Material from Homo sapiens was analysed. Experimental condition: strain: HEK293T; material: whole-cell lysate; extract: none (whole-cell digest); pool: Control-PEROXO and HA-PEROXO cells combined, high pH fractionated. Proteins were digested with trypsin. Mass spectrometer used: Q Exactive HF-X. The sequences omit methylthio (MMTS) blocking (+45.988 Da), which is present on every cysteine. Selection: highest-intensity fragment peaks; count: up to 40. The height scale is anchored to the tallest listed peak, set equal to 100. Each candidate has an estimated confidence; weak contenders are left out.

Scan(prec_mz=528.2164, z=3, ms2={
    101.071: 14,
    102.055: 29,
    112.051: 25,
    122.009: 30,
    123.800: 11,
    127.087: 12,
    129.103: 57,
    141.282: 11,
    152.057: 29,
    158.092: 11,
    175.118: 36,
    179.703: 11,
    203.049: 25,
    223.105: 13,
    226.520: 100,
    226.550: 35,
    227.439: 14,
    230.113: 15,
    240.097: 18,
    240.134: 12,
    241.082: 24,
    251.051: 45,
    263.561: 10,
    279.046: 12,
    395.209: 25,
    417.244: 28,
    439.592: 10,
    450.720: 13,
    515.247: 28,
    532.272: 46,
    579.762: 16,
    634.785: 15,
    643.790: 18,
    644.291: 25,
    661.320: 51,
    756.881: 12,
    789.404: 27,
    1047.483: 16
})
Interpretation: CEQEEEKEDLER
Posterior probability: 0.99
Molecular formula: C61H99N17O28S2
Backbone bonds with an ion: 7 of 11
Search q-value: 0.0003
From protein: Rab3 GTPase-activating protein catalytic subunit (RAB3GAP1, Q15042)
Location: 858-869
Neutral mass: 1581.627 Da
Residues whose order the peaks leave open: C1-E2, Q3-E4, L10-E11
Annotation: 101.07 imm. Q, 102.06 imm. E, 122.01 a1, 158.09 y1-NH3, 175.12 y1, 251.05 a2, 279.05 b2, 395.21 y6 2+, 417.24 y3, 450.72 y7-H2O 2+, 515.25 y4-NH3, 532.27 y4, 579.76 y9-H2O 2+, 643.79 y10-H2O 2+, 644.29 y5-NH3, 661.32 y5, 789.40 y6, 1047.48 y8